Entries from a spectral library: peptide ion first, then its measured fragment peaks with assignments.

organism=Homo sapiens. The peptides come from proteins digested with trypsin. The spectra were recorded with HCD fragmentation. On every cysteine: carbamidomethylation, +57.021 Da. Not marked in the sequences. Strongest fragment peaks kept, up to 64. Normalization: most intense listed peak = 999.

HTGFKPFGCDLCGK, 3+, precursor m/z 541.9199
110.072 999 imm H
115.087 32
120.081 240 imm F
129.103 864 y1-H2O
130.087 105 y1-NH3
133.043 80 imm C(cam)
136.076 111
138.067 38
141.103 17
143.118 18
147.113 158 y1
157.134 19
166.098 74
169.098 20
173.129 21
175.120 47
183.113 37
186.124 45 y2-H2O
187.109 36 y2-NH3
187.145 65
193.109 16
194.093 20
195.089 60
199.181 114
200.140 95
201.125 16
204.135 158 y2
211.119 44 a2
215.139 17
217.134 121 int. PF-CO
227.176 49
228.135 19
239.114 219 b2
245.129 54 int. PF
255.020 33
256.004 20
274.013 33
276.171 56 int. FK
284.010 135
300.193 18
315.040 51
333.087 31 int. GCD
364.166 143 y3
397.201 19
415.211 36 a4
442.220 20
443.205 88 b4
454.982 19
455.968 18
477.251 85 y4
496.994 31
553.292 78 b5-H2O
571.298 64 b5
577.212 53 int. PFGCD
592.276 18 y5
635.277 16
752.306 53 y6
809.330 219 y7
852.475 15
853.474 47
956.400 98 y8
992.546 39
1035.441 17 y9-H2O
1053.453 293 y9
Confidence in the match: confident

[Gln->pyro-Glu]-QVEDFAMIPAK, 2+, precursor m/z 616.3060
120.081 100 imm F
129.102 46 y1-H2O
130.087 35 y1-NH3
136.076 12
141.102 28 int. PA-CO
147.113 123 y1
169.097 51 int. PA
181.060 11
183.113 180 a2
187.108 23
199.071 21
200.139 16 y2-H2O
203.085 22 int. AM
211.108 119 b2
211.144 11 int. IP
218.150 83 y2
219.113 19 int. FA
227.067 54 int. ED-H2O
229.118 12 int. VE
235.108 35 int. DF-CO
245.077 173 int. ED
263.103 13 int. DF
297.192 46 y3-H2O
312.155 17 a3
315.203 999 y3
328.129 20
334.140 45 int. DFA
340.150 78 b3
346.140 13
350.154 21 int. FAM
365.182 11
374.135 31 int. EDF-H2O
391.161 22
392.147 14 int. EDF
409.172 32
427.185 22 a4
428.287 194 y4
437.167 29 b4-H2O
445.172 49
455.177 369 b4
463.183 14 int. EDFA
465.180 22 int. DFAM
556.239 21
559.328 137 y5
574.251 95 a5
584.236 17 b5-H2O
594.358 17
602.246 223 b5
627.268 17
630.365 268 y6
655.271 21 b6-H2O
673.282 240 b6
777.433 89 y7
892.460 60 y8
1003.492 12 y9-H2O
Confidence in the match: confident